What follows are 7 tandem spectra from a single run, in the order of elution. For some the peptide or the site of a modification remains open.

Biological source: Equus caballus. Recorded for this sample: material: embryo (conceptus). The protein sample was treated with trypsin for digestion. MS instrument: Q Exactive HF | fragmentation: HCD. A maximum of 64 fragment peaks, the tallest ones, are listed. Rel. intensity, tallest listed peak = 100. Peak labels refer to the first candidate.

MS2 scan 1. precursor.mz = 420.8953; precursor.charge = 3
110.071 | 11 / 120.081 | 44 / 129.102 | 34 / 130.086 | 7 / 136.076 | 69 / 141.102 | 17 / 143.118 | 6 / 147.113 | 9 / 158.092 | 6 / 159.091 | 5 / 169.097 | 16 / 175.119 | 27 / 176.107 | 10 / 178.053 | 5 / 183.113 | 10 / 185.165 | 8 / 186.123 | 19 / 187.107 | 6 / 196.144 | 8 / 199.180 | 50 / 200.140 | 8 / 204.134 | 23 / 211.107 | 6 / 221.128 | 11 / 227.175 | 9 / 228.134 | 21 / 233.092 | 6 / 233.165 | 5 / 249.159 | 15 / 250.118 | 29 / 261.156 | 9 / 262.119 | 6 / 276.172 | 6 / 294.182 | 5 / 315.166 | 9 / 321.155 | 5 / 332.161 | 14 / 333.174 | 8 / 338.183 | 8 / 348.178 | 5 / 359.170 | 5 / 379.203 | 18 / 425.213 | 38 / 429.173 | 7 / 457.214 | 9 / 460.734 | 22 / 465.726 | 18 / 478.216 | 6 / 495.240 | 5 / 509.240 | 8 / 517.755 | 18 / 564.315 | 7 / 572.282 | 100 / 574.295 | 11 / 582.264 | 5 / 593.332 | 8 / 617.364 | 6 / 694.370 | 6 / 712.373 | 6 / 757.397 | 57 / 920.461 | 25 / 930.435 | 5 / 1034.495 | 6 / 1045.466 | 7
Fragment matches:
175.119: y1+ +R
338.183: y2+ +Y
425.213: y3+ +S
572.282: y4+ +F
757.397: y5+ +K(cam)
379.203: y5++
920.461: y6+ +Y
460.734: y6++
1034.495: y7+ +N
517.755: y7++
574.295: y8++ +L
227.175: b2+ +LL
158.092: y1-NH3+
321.155: y2-NH3+
509.240: y7-NH3++
199.180: a2+
200.140: LN-CO internal
228.134: LN internal
120.081: immonium F
136.076: immonium Y
Possible peptides:
1) LLNYK(cam)FSYR, 90%
Modifications: carbamidomethylation on K5; Precursor mass error: -1.7 ppm; Share of listed intensity explained: 56%; Observed mass: 1259.664 Da

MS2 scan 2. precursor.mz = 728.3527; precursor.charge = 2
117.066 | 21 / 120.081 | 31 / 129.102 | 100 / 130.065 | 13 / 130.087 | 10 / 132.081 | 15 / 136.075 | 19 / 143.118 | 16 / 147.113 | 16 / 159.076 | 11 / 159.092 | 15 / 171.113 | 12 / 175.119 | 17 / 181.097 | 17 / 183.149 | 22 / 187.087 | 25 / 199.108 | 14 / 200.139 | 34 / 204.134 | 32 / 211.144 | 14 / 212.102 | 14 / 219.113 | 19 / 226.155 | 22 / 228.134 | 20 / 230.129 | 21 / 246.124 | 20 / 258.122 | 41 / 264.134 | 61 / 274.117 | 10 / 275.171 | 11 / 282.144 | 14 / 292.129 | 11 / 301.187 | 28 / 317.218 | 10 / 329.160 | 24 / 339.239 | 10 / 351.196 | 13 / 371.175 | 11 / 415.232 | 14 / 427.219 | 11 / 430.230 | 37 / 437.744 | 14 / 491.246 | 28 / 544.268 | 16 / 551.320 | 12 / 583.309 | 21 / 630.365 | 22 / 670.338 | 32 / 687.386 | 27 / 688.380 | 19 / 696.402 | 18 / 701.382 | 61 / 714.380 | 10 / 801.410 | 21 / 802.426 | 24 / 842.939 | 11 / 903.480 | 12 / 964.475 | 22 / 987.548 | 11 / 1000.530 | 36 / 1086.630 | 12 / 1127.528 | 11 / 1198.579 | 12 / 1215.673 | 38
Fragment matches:
147.113: y1+ +K
430.230: y3+ +PE(cam)
544.268: y4+ +N
714.380: y6+ +AV
801.410: y7+ +S
964.475: y8+ +Y
1127.528: y9+ +Y
1198.579: y10+ +A
258.122: b2+ +AW
329.160: b3+ +A
129.102: y1-H2O+
130.087: y1-NH3+
230.129: a2+
136.075: immonium Y
159.092: immonium W
Possible peptides:
1) AWAYYSAVNPE(cam)K, 40%
Observed mass: 1454.691 Da

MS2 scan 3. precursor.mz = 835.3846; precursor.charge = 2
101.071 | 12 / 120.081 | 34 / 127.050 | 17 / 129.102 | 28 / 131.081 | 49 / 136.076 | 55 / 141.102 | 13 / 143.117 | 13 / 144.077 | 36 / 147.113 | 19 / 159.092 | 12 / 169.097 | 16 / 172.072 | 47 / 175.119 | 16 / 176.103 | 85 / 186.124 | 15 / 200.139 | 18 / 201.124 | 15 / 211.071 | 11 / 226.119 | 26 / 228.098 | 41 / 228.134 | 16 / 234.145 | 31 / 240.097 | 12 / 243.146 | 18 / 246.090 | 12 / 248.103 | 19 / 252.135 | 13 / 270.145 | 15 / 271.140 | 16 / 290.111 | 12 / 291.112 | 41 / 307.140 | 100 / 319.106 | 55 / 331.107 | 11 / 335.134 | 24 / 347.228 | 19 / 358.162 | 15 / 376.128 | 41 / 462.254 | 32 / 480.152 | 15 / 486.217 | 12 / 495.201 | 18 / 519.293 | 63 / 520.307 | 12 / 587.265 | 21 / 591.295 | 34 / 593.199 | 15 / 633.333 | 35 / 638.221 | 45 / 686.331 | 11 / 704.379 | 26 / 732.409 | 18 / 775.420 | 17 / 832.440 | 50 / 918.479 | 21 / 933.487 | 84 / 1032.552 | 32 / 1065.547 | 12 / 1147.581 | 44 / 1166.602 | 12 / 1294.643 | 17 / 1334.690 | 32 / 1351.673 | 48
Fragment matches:
147.113: y1+ +K
234.145: y2+ +S
347.228: y3+ +I
462.254: y4+ +D
591.295: y5+ +E
704.379: y6+ +L
775.420: y7+ +A
832.440: y8+ +G
933.487: y9+ +T
1032.552: y10+ +V
1147.581: y11+ +D
1294.643: y12+ +F
1351.673: y13+ +G
319.106: b2+ +(cam)-TC(cam)
376.128: b3+ +G
638.221: b5+ +FD
129.102: y1-H2O+
131.081: a1+
291.112: a2+
201.124: VT internal
358.162: LED internal
480.152: C(cam)GFD internal
120.081: immonium F
Possible peptides:
1) (cam)-TC(cam)GFDVTGALEDISK, 85%
Modifications: carbamidomethylation on the N-terminus and carbamidomethylation on C2; Precursor mass error: -7.1 ppm; Share of listed intensity explained: 45%; Observed mass: 1668.755 Da

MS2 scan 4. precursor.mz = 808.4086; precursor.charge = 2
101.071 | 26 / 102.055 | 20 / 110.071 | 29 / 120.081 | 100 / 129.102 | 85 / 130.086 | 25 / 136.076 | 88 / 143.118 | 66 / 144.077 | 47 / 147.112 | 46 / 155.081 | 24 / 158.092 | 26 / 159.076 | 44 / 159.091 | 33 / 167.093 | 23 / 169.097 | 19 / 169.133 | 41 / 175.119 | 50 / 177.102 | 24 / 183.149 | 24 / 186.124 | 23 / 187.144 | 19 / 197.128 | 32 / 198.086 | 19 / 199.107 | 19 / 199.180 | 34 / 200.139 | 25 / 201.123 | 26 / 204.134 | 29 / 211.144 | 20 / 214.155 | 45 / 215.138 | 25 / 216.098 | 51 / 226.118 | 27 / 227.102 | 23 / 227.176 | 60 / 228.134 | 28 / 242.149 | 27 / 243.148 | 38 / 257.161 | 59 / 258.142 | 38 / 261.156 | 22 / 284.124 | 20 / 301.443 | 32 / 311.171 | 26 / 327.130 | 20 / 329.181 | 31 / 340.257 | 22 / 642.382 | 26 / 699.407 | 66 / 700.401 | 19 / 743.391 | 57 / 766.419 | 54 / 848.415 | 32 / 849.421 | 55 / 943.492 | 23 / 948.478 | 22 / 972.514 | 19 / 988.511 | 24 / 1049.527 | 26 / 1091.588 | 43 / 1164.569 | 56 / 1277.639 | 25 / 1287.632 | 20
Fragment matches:
147.112: y1+ +K
699.407: y6+
972.514: y8+ +C(cam)L
1287.632: y10+ +EW
216.098: b2+ +NT
329.181: b3+ +L
129.102: y1-H2O+
130.086: y1-NH3+
200.139: y2-H2O+
201.123: y2-NH3+
198.086: b2-H2O+
311.171: b3-H2O+
102.055: immonium E
159.091: immonium W
Possible peptides:
1) NTLEWC(cam)LPVID(cam)AK, 35%
Observed mass: 1614.803 Da

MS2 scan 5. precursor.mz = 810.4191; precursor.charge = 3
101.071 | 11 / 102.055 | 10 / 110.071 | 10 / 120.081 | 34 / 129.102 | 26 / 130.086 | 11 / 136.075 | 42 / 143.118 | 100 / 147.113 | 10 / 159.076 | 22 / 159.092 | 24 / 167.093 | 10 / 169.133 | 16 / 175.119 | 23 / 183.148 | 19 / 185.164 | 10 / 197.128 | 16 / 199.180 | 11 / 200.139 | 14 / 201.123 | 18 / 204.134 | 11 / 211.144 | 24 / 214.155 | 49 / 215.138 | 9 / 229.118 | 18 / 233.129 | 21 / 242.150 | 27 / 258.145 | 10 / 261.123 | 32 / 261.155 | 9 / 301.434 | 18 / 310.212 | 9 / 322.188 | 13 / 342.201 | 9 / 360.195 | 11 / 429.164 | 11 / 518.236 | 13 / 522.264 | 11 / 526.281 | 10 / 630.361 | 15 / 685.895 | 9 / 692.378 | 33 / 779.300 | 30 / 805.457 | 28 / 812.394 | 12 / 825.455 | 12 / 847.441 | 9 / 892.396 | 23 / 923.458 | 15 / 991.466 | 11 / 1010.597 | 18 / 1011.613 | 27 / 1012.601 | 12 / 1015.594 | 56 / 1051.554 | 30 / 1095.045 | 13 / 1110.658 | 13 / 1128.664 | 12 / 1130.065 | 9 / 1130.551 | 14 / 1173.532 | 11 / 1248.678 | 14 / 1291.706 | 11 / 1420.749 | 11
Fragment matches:
175.119: y1+ +R
322.188: y2+ +F
522.264: y4+ +AE
692.378: y6+ +GL
805.457: y7+ +L
1015.594: y9+ +PI
1128.664: y10+ +L
1130.065: y20++
242.150: b2+ +(cam)-IA
1110.658: y10-H2O+
991.466: b9-H2O+
143.118: a1+
214.155: a2+
102.055: immonium E
110.071: immonium H
120.081: immonium F
136.075: immonium Y
Possible peptides:
1) (cam)-IANDSSLNHEYLPILGLAEFR, 35%
Observed mass: 2428.235 Da

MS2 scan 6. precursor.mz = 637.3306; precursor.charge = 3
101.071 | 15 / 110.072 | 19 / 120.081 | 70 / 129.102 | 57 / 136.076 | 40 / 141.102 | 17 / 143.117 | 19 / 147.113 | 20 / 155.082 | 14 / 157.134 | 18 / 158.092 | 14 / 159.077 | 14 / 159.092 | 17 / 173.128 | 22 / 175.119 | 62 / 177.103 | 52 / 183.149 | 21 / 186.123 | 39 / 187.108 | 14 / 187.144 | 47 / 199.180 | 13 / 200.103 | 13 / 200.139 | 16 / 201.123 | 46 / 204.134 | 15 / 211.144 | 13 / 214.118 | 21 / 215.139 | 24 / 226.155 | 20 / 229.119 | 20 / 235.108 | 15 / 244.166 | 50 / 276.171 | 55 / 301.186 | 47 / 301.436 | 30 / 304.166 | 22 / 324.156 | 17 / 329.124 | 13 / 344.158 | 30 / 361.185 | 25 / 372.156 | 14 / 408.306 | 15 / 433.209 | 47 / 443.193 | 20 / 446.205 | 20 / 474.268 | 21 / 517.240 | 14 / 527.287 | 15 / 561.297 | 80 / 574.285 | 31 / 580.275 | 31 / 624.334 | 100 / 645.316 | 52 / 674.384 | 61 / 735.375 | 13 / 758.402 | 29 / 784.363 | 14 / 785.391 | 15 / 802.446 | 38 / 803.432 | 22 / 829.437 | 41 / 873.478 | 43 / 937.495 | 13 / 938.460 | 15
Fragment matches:
175.119: y1+ +R
361.185: y3+ +AD
474.268: y4+ +I
561.297: y5+ +S
674.384: y6+ +L
802.446: y7+ +Q
873.478: y8+ +A
304.166: b2+ +(cam)-FV
433.209: b3+ +E
580.275: b4+ +F
784.363: b6+ +FG
158.092: y1-NH3+
344.158: y3-NH3+
177.103: a1+
276.171: a2+
101.071: immonium Q
120.081: immonium F
Possible peptides:
1) (cam)-FVEFFGPGVAQLSIADR, 70%
Observed mass: 1908.970 Da

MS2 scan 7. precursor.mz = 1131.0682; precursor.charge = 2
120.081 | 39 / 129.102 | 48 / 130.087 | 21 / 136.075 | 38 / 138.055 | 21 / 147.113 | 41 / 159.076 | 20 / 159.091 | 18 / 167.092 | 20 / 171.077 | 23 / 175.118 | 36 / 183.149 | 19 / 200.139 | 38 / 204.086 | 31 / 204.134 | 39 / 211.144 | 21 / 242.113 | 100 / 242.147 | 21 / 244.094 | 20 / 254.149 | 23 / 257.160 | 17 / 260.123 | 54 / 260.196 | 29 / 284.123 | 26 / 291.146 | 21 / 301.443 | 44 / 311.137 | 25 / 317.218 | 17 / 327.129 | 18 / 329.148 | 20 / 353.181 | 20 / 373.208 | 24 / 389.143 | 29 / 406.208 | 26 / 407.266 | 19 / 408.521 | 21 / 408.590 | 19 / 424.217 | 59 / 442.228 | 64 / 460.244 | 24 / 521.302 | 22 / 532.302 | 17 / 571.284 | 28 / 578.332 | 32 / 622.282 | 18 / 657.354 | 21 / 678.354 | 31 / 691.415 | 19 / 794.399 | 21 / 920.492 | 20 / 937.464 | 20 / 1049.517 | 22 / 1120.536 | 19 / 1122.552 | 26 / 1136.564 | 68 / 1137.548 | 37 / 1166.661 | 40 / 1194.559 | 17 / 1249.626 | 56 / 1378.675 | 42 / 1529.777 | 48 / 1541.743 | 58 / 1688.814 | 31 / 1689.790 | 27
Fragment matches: none made
Possible peptides: no confident match
Observed mass: 2260.122 Da